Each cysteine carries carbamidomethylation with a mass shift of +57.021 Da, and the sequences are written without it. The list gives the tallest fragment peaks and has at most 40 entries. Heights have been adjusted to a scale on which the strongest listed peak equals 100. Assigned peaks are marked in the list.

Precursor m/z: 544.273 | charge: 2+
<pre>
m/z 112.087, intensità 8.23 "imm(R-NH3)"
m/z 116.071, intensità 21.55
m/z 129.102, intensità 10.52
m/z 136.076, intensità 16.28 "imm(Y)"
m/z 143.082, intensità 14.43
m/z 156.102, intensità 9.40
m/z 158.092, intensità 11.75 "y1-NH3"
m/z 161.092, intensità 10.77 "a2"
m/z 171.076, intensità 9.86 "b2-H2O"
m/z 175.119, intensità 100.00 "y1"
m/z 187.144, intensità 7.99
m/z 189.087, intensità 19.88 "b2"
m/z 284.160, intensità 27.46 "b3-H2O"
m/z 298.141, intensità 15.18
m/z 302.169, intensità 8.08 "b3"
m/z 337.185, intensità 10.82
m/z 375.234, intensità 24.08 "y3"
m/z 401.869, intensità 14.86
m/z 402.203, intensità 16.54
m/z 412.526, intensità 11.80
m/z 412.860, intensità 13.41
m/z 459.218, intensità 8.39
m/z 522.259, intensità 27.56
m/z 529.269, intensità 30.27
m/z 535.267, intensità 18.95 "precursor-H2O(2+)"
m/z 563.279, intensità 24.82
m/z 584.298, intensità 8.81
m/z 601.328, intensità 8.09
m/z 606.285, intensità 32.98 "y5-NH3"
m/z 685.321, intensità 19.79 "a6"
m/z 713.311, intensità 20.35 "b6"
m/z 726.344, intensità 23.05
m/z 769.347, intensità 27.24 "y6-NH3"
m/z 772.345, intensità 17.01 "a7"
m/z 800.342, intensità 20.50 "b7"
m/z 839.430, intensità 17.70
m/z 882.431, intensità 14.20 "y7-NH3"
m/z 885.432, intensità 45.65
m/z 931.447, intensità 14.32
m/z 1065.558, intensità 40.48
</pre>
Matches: {"STLYPESIR + a sodium ion in place of a proton (+21.982 Da) (site open)": "90%"}
Precursor neutral mass: 1086.531 Da

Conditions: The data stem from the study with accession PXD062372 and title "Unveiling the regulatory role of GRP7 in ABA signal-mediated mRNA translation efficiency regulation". In terms of species, the sample is from Arabidopsis thaliana. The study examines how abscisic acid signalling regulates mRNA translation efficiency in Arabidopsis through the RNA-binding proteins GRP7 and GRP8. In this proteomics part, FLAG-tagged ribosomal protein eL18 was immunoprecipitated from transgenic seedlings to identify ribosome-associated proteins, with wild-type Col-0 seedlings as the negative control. Enzymatic digestion was performed using trypsin. Fragmentation mode: HCD.